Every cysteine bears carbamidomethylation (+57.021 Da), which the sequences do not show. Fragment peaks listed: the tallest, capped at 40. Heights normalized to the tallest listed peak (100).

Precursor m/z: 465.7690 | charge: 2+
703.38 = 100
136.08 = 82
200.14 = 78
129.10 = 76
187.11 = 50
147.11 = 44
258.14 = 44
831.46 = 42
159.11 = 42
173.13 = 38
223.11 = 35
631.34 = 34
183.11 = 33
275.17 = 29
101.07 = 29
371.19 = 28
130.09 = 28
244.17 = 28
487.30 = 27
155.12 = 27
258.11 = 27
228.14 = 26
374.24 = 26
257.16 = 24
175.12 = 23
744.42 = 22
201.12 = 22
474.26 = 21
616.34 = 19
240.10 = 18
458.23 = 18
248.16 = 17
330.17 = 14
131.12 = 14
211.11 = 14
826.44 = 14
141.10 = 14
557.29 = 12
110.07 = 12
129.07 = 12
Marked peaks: 147.11 y1, 275.17 y2, 374.24 y3, 631.34 y5, 744.42 y6, 831.46 y7, 187.11 b2, 557.29 b5, 129.10 y1-H2O, 130.09 y1-NH3, 257.16 y2-H2O, 258.14 y2-NH3, 159.11 a2, 330.17 internal SLE, 371.19 internal LEQ, 458.23 internal SLEQ, 101.07 Imm-Q
Top candidate: VSLEQVQK
ID confidence: high, 99%
PTMs: none; Elemental formula: C40H71N11O14; Theoretical neutral mass: 929.5182 Da; Error: +5.6 ppm; Share of listed intensity explained: 45%; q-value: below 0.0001; From protein: Fe/B12 periplasmic-binding domain-containing protein (HMPREF9195_00869, A0AA87TGX8); Protein positions: 235-242

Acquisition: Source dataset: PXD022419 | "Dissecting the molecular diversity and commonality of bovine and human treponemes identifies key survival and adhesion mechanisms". Sample details: material: cell pellet. Digestion of the proteins employed trypsin. Analysis was carried out on Q Exactive.